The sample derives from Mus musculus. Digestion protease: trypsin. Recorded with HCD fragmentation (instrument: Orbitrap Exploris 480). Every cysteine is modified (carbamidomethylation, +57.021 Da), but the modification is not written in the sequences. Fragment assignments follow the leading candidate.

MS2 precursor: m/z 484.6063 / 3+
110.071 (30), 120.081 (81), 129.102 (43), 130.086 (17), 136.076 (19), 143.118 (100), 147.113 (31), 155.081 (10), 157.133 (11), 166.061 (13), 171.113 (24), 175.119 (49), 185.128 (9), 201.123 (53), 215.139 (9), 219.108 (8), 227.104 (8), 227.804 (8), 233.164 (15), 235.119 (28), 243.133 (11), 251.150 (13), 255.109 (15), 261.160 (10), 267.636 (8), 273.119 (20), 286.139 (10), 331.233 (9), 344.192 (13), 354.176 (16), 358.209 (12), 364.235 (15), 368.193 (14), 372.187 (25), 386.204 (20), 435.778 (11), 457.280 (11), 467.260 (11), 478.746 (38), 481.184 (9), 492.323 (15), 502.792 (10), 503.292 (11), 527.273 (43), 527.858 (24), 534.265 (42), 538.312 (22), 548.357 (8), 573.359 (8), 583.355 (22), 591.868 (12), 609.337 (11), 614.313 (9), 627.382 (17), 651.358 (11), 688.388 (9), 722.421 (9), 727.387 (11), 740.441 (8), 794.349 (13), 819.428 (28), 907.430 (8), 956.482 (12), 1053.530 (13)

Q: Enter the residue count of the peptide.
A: The peptide is 12 residues long.

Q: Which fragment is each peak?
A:
imm(H): 110.071
imm(F): 120.081
y1: 175.119
y3++: 219.108
b2: 251.150
y4++: 267.636
y2-NH3: 273.119
int. LPF: 358.209
b3: 364.235
y4: 534.265
b5: 548.357

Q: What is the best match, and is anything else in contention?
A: {"LHLIAQELPFDR": "near certain, 99%"}
Likely also present: AVDIPHMDIEALK (3+, m/z 484.59): y1 147.113, b2 171.113, b3 286.139, y3 331.233, y5 573.359, y6 688.388, y7 819.428, y8 956.482